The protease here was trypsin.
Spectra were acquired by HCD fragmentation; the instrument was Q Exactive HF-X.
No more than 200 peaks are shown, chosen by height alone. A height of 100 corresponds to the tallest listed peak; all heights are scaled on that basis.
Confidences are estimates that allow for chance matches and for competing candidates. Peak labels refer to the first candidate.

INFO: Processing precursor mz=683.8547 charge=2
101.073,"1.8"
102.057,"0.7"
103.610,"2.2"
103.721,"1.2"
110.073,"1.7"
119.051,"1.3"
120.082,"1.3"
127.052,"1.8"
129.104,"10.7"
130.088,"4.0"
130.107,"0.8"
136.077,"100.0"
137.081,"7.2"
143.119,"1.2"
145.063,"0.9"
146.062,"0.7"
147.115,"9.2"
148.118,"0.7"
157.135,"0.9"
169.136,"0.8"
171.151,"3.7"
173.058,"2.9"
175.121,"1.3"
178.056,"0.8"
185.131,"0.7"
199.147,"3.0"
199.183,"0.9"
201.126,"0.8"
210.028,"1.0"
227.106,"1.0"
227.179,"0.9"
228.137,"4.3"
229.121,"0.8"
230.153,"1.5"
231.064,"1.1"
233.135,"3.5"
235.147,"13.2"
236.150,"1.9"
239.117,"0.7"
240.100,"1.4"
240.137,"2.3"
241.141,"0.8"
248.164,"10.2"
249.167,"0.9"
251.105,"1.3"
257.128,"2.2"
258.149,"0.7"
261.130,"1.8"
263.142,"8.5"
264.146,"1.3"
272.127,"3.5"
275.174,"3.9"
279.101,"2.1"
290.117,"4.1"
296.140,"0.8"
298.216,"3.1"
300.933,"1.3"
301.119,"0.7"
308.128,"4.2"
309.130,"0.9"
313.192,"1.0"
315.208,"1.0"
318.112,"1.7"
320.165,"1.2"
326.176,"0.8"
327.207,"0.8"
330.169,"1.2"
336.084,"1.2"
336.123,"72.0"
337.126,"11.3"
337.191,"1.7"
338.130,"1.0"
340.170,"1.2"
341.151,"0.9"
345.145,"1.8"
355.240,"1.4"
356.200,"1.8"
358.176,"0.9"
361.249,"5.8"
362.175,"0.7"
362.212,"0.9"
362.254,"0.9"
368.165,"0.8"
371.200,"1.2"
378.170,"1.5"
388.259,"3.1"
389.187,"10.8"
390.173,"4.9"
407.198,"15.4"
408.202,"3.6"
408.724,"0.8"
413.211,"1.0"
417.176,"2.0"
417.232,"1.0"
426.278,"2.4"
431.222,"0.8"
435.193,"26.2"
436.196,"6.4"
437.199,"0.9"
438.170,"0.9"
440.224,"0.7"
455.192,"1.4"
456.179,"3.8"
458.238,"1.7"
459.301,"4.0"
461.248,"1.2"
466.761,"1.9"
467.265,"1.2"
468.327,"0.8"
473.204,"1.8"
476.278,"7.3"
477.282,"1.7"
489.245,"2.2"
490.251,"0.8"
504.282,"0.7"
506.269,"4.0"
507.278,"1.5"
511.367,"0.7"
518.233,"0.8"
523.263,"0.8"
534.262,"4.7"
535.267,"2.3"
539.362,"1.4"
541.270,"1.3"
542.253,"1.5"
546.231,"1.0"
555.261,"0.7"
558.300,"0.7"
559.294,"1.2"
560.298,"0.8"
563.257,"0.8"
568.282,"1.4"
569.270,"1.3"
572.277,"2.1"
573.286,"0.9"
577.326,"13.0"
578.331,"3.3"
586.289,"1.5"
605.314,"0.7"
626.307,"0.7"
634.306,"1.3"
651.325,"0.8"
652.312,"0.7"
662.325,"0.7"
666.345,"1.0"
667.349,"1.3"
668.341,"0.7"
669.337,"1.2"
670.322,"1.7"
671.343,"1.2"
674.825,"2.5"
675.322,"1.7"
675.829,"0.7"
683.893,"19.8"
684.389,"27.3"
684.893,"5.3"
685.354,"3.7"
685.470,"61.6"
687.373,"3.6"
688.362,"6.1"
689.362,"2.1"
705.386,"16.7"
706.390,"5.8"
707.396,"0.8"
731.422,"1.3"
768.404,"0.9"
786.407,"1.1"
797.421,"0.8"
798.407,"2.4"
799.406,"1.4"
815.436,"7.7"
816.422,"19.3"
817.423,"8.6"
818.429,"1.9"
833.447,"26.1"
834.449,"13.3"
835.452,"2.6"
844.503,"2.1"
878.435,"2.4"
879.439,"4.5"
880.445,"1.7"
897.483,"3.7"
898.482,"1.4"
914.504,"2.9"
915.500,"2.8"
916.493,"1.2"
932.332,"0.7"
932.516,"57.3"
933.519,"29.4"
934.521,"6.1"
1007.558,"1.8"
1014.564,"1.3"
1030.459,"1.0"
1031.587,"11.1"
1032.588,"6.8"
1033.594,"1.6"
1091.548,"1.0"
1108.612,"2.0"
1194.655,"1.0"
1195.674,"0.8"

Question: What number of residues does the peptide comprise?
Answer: Length: 12 residues.

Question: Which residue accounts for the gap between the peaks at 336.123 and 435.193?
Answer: The gap is 99.070, which matches valine (V), residue mass 99.068.

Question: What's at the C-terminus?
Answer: It is lysine (K).

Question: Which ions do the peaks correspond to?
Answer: 101.07: imm Q; 129.10: y1-H2O; 130.09: y1-NH3; 130.11: y1-H2O iso1; 136.08: imm Y; 137.08: imm Y iso1; 145.06: a2; 147.12: y1; 148.12: y1 iso1; 171.15: internal VV-CO; 173.06: b2; 199.15: internal VV; 201.13: internal DL-CO; 228.14: internal VQ; 229.12: internal DL; 230.15: y2-H2O; 235.15: internal YV-CO; 236.15: internal YV-CO iso1; 248.16: y2; 249.17: y2 iso1; 251.11: internal DY-CO; 257.13: internal QQ; 263.14: internal YV; 264.15: internal YV iso1; 279.10: internal DY; 308.13: a3; 309.13: a3 iso1; 318.11: b3-H2O; 327.21: internal VVQ; 330.17: internal TDL; 336.12: b3; 337.13: b3 iso1; 338.13: b3 iso2; 345.15: internal QTD; 356.20: internal VQQ; 358.18: internal QQT; 361.25: y3; 362.21: internal YVV; 362.25: y3 iso1; 378.17: internal DYV; 407.20: a4; 408.20: a4 iso1; 417.23: y7 2+; 431.22: internal TDLT; 435.19: b4; 436.20: b4 iso1; 437.20: b4 iso2; 466.76: y8 2+; 467.27: y8 2+ iso1; 473.20: internal QQTD; 476.28: y4; 477.28: y4 iso1; 506.27: a5; 534.26: b5; 535.27: b5 iso1; 577.33: y5; 578.33: y5 iso1; 662.33: b6; 687.37: y6-H2O; 688.36: y6-NH3; 689.36: y6-NH3 iso1; 705.39: y6; 706.39: y6 iso1; 707.40: y6 iso2; 815.44: y7-H2O; 816.42: y7-NH3; 817.42: y7-NH3 iso1; 818.43: y7-NH3 iso2; 833.45: y7; 834.45: y7 iso1; 835.45: y7 iso2; 914.50: y8-H2O; 915.50: y8-H2O iso1; 932.52: y8; 933.52: y8 iso1; 934.52: y8 iso2; 1014.56: y9-NH3; 1031.59: y9; 1032.59: y9 iso1; 1033.59: y9 iso2; 1194.66: y10

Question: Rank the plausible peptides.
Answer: GDYVVQQTDLTK
Chance of being right: 0.99

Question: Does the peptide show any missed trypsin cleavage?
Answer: It has none.

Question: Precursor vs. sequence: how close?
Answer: The calculated m/z comes out at 683.8461, for an error of +12.6 ppm.